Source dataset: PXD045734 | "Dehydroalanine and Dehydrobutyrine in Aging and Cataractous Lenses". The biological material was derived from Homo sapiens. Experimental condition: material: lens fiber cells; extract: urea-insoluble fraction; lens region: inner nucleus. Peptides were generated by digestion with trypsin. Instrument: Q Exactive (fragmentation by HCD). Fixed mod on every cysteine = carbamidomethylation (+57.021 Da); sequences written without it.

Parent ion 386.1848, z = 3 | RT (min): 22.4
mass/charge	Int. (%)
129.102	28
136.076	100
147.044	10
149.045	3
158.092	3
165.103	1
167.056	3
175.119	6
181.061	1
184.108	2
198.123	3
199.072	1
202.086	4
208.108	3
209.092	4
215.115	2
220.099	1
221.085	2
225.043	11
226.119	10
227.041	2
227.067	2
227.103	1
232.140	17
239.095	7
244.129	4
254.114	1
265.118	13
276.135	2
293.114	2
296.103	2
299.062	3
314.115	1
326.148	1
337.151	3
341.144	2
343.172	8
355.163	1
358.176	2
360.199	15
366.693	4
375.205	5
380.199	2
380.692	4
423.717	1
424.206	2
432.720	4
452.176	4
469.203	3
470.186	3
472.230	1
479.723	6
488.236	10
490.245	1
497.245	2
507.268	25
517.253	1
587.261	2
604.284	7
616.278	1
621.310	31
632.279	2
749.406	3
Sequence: YEDKNFQGR
Confidence in the match: almost certain, 99%
Close rivals: none
Mods: none | Calculated monoisotopic mass: 1155.5309 Da | Precursor mass error: +1.5 ppm | Share of listed intensity explained: 65% | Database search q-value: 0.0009 | Source protein: Gamma-crystallin S (CRYGS, P22914) | Protein positions: 11-19 | Measured neutral mass: 1155.533 Da | Order taken from the database: none
Ion assignments: 175.119 -> y1; 232.140 -> y2; 360.199 -> y3; 507.268 -> y4; 621.310 -> y5; 749.406 -> y6; 375.205 -> y6^2; 432.720 -> y7^2; 497.245 -> y8^2; 293.114 -> b2; 158.092 -> y1-NH3; 215.115 -> y2-NH3; 343.172 -> y3-NH3; 490.245 -> y4-NH3; 604.284 -> y5-NH3; 366.693 -> y6-NH3^2; 423.717 -> y7-H2O^2; 424.206 -> y7-NH3^2; 488.236 -> y8-H2O^2; 265.118 -> a2; 244.129 -> int. DK; 276.135 -> int. FQ; 136.076 -> Imm-Y